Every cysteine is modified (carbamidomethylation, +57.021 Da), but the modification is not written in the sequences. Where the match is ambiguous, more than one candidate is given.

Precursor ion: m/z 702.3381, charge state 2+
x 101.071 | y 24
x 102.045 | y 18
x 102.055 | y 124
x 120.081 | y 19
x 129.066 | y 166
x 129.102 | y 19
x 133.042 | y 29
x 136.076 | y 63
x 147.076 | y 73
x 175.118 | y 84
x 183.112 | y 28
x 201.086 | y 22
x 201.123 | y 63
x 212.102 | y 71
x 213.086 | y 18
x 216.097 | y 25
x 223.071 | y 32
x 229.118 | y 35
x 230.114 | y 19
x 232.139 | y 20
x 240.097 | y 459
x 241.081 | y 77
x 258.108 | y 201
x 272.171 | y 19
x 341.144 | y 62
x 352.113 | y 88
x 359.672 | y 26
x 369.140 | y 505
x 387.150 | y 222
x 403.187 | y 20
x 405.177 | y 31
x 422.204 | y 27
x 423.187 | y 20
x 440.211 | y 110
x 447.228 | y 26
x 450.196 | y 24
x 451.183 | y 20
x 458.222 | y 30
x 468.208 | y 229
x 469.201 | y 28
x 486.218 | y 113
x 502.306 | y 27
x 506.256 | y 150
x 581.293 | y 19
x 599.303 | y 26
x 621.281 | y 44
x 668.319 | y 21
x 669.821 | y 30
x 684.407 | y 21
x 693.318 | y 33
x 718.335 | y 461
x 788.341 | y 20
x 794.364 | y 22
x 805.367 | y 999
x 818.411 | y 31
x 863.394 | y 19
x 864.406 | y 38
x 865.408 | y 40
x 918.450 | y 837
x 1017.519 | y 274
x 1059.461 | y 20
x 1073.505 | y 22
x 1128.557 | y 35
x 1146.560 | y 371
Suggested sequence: Q(deam)QEVISPDTTER
Est. probability: 0.90
Also possible: QQ(deam)EVISPDTTER (0.10)
Molecular formula: C57H94N16O25 | Theoretical neutral mass: 1402.6576 Da | Error: +2.9 ppm
Peaks accounted for (top candidate): 101.071: imm Q | 102.055: a1 | 175.118: y1 | 183.112: IS-H2O internal | 201.123: IS internal | 213.086: PD internal | 229.118: EV internal | 230.114: a2 | 240.097: b2-H2O | 241.081: b2-NH3 | 258.108: b2 | 359.672: y6++ | 369.140: b3-H2O | 387.150: b3 | 403.187: y7++ | 458.222: a4 | 468.208: b4-H2O | 486.218: b4 | 506.256: y4 | 581.293: b5-H2O | 599.303: b5 | 621.281: y5 | 668.319: b6-H2O | 718.335: y6 | 788.341: y7-NH3 | 805.367: y7 | 918.450: y8 | 1017.519: y9 | 1128.557: y10-H2O | 1146.560: y10

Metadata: The sample was prepared from Homo sapiens. Conditions of this sample: fraction: 01. Peptide fragmentation: HCD.